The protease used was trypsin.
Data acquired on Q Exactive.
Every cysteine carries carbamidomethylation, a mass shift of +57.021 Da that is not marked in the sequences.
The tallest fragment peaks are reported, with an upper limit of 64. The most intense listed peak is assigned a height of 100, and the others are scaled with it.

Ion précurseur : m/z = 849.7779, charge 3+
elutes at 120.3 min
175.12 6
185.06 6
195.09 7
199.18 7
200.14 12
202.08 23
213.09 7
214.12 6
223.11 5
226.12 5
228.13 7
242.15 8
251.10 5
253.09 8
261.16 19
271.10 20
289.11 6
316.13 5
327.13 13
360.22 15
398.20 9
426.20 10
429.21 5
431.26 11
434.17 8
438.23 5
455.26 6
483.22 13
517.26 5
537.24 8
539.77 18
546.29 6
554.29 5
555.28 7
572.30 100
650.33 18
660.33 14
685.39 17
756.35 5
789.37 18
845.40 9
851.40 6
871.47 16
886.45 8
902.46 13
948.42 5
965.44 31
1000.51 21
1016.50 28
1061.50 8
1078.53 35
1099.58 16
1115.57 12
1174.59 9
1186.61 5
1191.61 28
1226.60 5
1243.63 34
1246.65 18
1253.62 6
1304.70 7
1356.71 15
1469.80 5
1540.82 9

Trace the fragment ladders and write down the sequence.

At charge 3+, a precursor m/z of 849.7779 gives a neutral mass of 2546.312 Da.

The y-ion series, read from the C-terminus, with a start of 19.018 (water plus a proton):
y2 261.16: +242.14 = a gap, perhaps E + L/I, or K + N
y3 360.22: +99.06 = V
y4 431.26: +71.04 = A
y5 546.29: +115.03 = D
y6 660.33: +114.04 = N
y7 789.37: +129.04 = E
y8 902.46: +113.09 = L/I
y9 1016.50: +114.04 = N
y10 1115.57: +99.07 = V
y11 1186.61: +71.04 = A
y12 1243.63: +57.02 = G
y13 1356.71: +113.08 = L/I
y14 1469.80: +113.09 = L/I
MH+ minus the last y ion: 1077.52 = a gap (residues unknown)

From the N-terminus, the b series, with one proton (1.007) as its origin:
b2 195.09: +194.08 = a gap, perhaps G + H
b ion 537.24: +342.15 = a gap (residues unknown)
b ion 650.33: +113.09 = L/I
b ion 851.40: +201.07 = a gap, perhaps N + S
b ion 965.44: +114.04 = N
b ion 1078.53: +113.09 = L/I
b ion 1191.61: +113.08 = L/I
b ion 1304.70: +113.09 = L/I

Reading, N- to C-terminus: [194.08][342.15]L[201.07]NLLLGAVNLENDAV[242.14] (unresolved stretches are given as masses). Read L as L or I.

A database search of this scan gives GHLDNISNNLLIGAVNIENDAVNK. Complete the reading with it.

GH weighs 194.080, for the gap of 194.08.
LDN weighs 342.154, for the gap of 342.15.
SN weighs 201.075, for the gap of 201.07.
NK weighs 242.138, for the gap of 242.14.
The peptide's calculated mass is 2546.309 Da.

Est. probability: 99%
Assignments: {"195.09": "b2+", "200.14": "NI-CO internal", "202.08": "SN internal", "214.12": "VN internal", "228.13": "NI internal", "242.15": "IGA internal", "261.16": "y2+", "316.13": "SNN internal", "360.22": "y3+", "429.21": "NISN internal", "431.26": "y4+", "455.26": "NNLL internal", "483.22": "b9++", "537.24": "b5+", "539.77": "b10++", "546.29": "y5+", "650.33": "b6+", "660.33": "y6+", "789.37": "y7+", "851.40": "b8+", "871.47": "b17-NH3++", "902.46": "y8+", "948.42": "b9-NH3+", "965.44": "b9+", "1016.50": "y9+", "1061.50": "b10-NH3+", "1078.53": "b10+", "1115.57": "y10+", "1174.59": "b11-NH3+", "1186.61": "y11+", "1191.61": "b11+", "1226.60": "y12-NH3+", "1243.63": "y12+", "1304.70": "b12+", "1356.71": "y13+", "1469.80": "y14+"}